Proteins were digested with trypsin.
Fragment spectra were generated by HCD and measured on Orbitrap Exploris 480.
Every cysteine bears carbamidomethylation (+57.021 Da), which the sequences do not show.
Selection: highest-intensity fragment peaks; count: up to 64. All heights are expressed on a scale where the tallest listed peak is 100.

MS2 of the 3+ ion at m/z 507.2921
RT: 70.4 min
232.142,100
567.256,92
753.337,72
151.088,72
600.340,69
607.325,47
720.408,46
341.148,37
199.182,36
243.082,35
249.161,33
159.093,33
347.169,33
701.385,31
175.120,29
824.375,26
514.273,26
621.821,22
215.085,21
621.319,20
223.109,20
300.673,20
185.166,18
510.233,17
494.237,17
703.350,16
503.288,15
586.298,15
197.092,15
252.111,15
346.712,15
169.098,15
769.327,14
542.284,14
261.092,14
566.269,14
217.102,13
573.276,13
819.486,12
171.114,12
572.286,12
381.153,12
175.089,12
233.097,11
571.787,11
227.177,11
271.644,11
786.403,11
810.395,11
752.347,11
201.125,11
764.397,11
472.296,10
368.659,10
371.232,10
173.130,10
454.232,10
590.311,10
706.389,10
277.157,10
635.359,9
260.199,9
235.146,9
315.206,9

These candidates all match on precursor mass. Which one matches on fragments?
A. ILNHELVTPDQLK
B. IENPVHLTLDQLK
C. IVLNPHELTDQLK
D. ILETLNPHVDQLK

A, i.e. ILNHELVTPDQLK.

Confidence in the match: 0.99
Peak assignments: 199.182 a(2) | 227.177 b(2) | 260.199 y(2) | 300.673 y(5)^2 | 341.148 internal PDQ | 371.232 y(3)-NH3 | 381.153 internal NHE | 454.232 internal PDQL | 494.237 internal LNHE | 503.288 y(4) | 600.340 y(5) | 607.325 b(5) | 701.385 y(6) | 720.408 b(6) | 819.486 b(7)